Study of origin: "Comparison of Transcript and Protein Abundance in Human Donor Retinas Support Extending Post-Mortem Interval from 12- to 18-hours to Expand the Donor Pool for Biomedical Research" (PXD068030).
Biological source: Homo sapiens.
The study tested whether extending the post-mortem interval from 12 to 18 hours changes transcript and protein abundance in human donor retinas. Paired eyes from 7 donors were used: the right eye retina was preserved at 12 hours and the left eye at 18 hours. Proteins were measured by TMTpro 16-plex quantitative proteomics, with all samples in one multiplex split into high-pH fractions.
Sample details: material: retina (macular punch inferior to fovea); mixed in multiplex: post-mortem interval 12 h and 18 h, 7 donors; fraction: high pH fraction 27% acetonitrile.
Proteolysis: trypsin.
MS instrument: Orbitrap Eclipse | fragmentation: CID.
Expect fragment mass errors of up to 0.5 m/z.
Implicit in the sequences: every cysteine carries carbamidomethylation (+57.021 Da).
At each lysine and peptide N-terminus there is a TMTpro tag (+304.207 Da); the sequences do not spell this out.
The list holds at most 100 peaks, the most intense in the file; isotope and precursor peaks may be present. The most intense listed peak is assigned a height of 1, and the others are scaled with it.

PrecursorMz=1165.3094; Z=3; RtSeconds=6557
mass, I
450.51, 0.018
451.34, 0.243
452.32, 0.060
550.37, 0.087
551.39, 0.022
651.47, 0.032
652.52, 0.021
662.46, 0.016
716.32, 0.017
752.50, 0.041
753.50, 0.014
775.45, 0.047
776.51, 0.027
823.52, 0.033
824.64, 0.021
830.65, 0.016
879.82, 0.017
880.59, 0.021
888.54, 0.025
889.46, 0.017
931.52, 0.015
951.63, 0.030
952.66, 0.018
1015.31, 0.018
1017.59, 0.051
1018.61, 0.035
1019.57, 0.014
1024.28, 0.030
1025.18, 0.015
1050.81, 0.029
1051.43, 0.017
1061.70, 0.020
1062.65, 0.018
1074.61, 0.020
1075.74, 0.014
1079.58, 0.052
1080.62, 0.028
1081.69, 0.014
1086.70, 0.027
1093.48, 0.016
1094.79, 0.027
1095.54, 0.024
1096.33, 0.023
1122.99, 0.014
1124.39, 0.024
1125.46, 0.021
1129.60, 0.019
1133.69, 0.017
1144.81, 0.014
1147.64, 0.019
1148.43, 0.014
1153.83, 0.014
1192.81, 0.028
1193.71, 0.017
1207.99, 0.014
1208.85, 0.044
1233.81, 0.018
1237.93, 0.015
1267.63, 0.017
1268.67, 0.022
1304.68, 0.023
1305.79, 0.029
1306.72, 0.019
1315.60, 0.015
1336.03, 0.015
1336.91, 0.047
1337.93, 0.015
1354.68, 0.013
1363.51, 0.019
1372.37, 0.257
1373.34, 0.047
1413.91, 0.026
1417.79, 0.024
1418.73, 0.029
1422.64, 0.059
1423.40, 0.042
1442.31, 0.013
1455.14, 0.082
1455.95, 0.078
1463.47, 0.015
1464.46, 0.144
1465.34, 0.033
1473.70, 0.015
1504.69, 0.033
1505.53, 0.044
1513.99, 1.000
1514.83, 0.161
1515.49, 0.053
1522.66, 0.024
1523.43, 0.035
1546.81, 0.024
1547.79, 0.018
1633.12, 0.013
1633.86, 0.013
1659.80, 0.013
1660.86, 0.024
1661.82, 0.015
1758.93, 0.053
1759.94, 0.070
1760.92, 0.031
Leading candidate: DELILEGN[+0.9840]DIELVSNSAALIQQATTVK - 0.90
Molecular formula: C140[13C]14H259N33[15N]4O53
Theoretical neutral mass: 3492.9060 Da
Bond coverage: 17 of 26
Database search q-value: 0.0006
From protein: Large ribosomal subunit protein uL6 (RPL9, P32969)
Position in protein: 142-168
Organism: Homo sapiens
Measured neutral mass: 3492.906 Da
Order taken from the database: D1-I4, N8-D9, L12-V13, S14-A18
Fragment assignments:
mz,ion
451.34,y1
1464.46,y25-H2O++ or b25-NH3++
550.37,y2
1759.94,b13 iso1
452.32,y1 iso1
1758.93,b13
1079.58,y7
1017.59,b6
775.45,b4
752.50,y4
1018.61,b6 iso1
823.52,y5
651.47,y3
951.63,y6
1305.79,y9
1192.81,y8
1080.62,y7 iso1
776.51,b4 iso1
888.54,b5
1546.81,b11
1417.79,b10
1304.68,b9
551.39,y2 iso1
824.64,y5 iso1
1074.61,b7
1306.72,y9 iso1
1547.79,b11 iso1
952.66,y6 iso1
889.46,b5 iso1
1193.71,y8 iso1
753.50,y4 iso1
1075.74,b7 iso1